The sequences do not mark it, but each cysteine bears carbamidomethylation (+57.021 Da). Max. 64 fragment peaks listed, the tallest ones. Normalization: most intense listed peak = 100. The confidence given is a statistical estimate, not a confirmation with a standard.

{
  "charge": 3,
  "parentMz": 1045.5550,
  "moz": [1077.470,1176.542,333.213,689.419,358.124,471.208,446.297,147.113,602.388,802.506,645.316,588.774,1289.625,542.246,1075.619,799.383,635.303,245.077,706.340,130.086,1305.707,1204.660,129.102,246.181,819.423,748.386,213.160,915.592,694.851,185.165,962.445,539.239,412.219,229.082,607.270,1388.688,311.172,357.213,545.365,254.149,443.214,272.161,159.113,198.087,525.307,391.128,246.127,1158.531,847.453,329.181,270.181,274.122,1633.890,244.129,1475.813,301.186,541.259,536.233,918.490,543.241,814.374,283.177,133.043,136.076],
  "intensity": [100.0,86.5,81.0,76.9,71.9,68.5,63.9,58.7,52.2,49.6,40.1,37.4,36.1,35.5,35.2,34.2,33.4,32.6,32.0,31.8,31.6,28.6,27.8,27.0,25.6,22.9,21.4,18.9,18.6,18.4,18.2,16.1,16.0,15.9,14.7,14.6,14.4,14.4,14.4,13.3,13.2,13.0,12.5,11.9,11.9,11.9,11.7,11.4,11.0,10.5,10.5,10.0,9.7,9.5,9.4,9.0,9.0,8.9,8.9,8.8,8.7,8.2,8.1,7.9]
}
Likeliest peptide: [Acetyl]-ADEIAKEYDVIVLGTGLTECILSGVLSVK
Conf.: firm
Monoisotopic mass: 3133.6468 Da; Error: -1.2 ppm; Backbone bonds with an ion: 24 of 28; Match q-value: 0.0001; Protein match: Rab GDP dissociation inhibitor (NCU05288, Q7S909); Location: 2-30; Precursor neutral mass: 3133.643 Da; Stretches of unproven order: A1-D2, K6-E7, G14-T15, G16-L17
Explained peaks: {"147.113": "y1", "246.181": "y2", "333.213": "y3", "446.297": "y4", "545.365": "y5", "602.388": "y6", "689.419": "y7", "802.506": "y8", "915.592": "y9", "1075.619": "y10", "1204.660": "y11", "1305.707": "y12", "1475.813": "y14", "1633.890": "y16", "229.082": "b2", "358.124": "b3", "471.208": "b4", "542.246": "b5", "799.383": "b7", "962.445": "b8", "1077.470": "b9", "539.239": "b9 2+", "1176.542": "b10", "588.774": "b10 2+", "1289.625": "b11", "645.316": "b11 2+", "1388.688": "b12", "694.851": "b12 2+", "129.102": "y1-H2O", "130.086": "y1-NH3", "1158.531": "b10-H2O", "443.214": "a4", "185.165": "int VI-CO", "213.160": "int VI", "244.129": "int SGV", "245.077": "int DE", "246.127": "int CI-CO", "254.149": "int LGT-H2O", "270.181": "int VLG", "272.161": "int LGT", "274.122": "int CI", "311.172": "int AKE-H2O", "329.181": "int AKE", "357.213": "int LSGV", "391.128": "int TEC", "536.233": "int KEYD", "133.043": "Imm-C(cam)", "136.076": "Imm-Y"}

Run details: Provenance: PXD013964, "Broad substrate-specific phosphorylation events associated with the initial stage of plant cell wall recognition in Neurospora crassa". Biological source: Neurospora crassa. The protein sample was treated with trypsin for digestion. Run on Q Exactive.